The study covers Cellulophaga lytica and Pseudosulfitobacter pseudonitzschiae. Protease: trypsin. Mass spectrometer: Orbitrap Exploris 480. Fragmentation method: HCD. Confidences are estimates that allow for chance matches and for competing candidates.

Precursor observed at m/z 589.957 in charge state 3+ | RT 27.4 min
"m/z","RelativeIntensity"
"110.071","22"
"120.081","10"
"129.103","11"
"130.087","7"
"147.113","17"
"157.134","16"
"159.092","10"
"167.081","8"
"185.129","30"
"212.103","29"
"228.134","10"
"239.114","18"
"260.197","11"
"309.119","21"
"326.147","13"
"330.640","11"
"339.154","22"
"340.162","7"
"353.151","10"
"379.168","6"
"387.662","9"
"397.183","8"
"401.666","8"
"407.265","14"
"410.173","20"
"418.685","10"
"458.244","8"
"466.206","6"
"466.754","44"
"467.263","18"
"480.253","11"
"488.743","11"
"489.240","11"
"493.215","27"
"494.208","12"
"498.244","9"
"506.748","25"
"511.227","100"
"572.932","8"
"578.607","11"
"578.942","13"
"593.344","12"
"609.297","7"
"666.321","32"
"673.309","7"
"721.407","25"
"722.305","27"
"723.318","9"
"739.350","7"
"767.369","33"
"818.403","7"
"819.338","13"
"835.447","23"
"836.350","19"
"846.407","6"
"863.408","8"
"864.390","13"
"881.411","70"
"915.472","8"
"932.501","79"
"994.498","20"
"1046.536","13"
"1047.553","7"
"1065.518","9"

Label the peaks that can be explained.
H immonium	110.07
F immonium	120.08
y1-H2O+	129.10
y1-NH3+	130.09
y1+	147.11
W immonium	159.09
internal NP	212.10
b2+	239.11
y2+	260.20
internal NPN	326.15
internal PNGA	340.16
b7-NH3++	353.15
b4+	397.18
y3+	407.27
b8-NH3++	410.17
b8++	418.69
y8-NH3++	458.24
y8++	466.75
b5-H2O+	493.22
b5+	511.23
y4+	593.34
internal PNGAWF	673.31
y6+	721.41
b8-NH3+	819.34
y7+	835.45
y8-NH3+	915.47
y8+	932.50
y9+	1046.54

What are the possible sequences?
HTGTNPNNPNGAWFLK
Conf.: secure, 99%

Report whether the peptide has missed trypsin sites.
None.